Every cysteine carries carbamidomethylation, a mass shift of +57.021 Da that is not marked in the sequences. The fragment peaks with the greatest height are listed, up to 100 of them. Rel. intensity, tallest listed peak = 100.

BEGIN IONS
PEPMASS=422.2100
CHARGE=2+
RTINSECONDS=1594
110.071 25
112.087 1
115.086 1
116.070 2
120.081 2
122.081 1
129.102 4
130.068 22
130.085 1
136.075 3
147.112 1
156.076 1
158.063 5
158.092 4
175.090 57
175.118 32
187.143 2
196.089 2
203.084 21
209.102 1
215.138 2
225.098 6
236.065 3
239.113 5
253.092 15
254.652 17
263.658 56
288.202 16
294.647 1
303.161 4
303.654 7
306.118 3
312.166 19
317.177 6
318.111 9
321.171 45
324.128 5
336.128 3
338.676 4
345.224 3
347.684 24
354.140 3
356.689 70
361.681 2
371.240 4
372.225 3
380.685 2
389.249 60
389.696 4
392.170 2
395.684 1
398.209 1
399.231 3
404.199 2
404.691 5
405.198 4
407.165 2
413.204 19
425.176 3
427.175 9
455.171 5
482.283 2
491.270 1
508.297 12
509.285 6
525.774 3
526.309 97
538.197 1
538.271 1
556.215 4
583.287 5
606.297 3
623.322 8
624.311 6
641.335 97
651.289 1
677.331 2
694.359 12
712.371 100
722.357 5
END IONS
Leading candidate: MADHTLR (high)
Chemical formula: C34H58N12O11S; Precursor error: -1.7 ppm; Protein: tRNA (guanine-N(7)-)-methyltransferase (METTL1, Q9UBP6); Location: 30-36
Peak annotations:
  712.371 y6+
  526.309 y4+
  641.335 y5+
  356.689 y6++
  389.249 y3+
  175.090 a2+
  263.658 y4++
  321.171 y5++
  175.118 y1+
  110.071 H immonium
  347.684 y6-H2O++
  203.084 b2+
  413.204 prec-H2O++
  312.166 y5-H2O++
  254.652 y4-H2O++
  288.202 y2+
  253.092 int. DH
  508.297 y4-H2O+
  694.359 y6-H2O+
  318.111 b3+
  427.175 a4+
  623.322 y5-H2O+
  225.098 int. DH-CO
  624.311 y5-NH3+
  509.285 y4-NH3+
  455.171 b4+
  239.113 int. HT
  324.128 int. ADH
  556.215 b5+
  371.240 y3-H2O+
  158.092 y1-NH3+
  425.176 int. ADHT
  372.225 y3-NH3+
  354.140 int. DHT
  336.128 int. DHT-H2O
  215.138 int. TL
  187.143 int. TL-CO
  112.087 R-NH3 immonium
  651.289 b6-H2O+

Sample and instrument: Organism of origin: Homo sapiens. These are HCD spectra.